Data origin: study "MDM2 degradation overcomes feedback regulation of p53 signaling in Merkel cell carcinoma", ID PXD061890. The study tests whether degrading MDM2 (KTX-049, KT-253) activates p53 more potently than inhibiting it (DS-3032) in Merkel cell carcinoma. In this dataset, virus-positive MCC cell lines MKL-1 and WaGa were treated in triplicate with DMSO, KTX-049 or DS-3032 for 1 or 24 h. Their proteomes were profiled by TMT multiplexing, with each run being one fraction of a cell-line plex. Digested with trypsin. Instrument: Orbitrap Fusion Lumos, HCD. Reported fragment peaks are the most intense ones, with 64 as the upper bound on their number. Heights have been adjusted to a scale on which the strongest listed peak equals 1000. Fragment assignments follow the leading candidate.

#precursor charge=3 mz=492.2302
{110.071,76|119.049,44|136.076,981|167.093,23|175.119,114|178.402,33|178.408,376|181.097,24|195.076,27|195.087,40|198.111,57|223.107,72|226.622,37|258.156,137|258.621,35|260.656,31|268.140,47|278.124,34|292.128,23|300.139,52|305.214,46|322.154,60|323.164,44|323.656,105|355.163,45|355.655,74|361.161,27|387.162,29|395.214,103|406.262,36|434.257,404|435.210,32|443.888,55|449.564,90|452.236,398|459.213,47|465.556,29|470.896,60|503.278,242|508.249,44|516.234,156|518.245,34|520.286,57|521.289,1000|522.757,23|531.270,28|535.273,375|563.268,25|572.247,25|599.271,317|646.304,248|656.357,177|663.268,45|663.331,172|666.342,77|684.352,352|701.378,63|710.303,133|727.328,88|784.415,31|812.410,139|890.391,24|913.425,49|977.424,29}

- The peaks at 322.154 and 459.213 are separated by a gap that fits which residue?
  The step is 137.059; histidine (H) has residue mass 137.059 and matches it.

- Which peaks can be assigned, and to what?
  175.119 y1 +R
322.154 y2 +M[Oxidation]
459.213 y3 +H
516.234 y4 +G
258.621 y4++
663.268 y5 +M[Oxidation]
434.257 b1 +[TMTpro]-E
521.289 b2 +S
684.352 b3 +Y
812.410 b4 +Q
258.156 y2-CH4SO
395.214 y3-CH4SO
452.236 y4-CH4SO
226.622 y4-CH4SO++
599.271 y5-CH4SO
727.328 y6-CH4SO
890.391 y7-CH4SO
977.424 y8-CH4SO
503.278 b2-H2O
666.342 b3-H2O
406.262 a1
656.357 a3
784.415 a4
470.896 precursor-CH4SO+++
167.093 int(GH-CO)
195.087 int(GH)
292.128 int(YQ)
110.071 H immonium
136.076 Y immonium
305.214 intact tag

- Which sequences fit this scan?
  [TMTpro]-ESYQM[Oxidation]GHM[Oxidation]R (confidence 0.99)

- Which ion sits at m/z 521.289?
  m/z 521.289, ion b2, the first 2 residues (ES), charge 1+.

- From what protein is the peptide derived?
  Disintegrin and metalloproteinase domain-containing protein 10 (ADAM10, O14672), residues 739 to 747.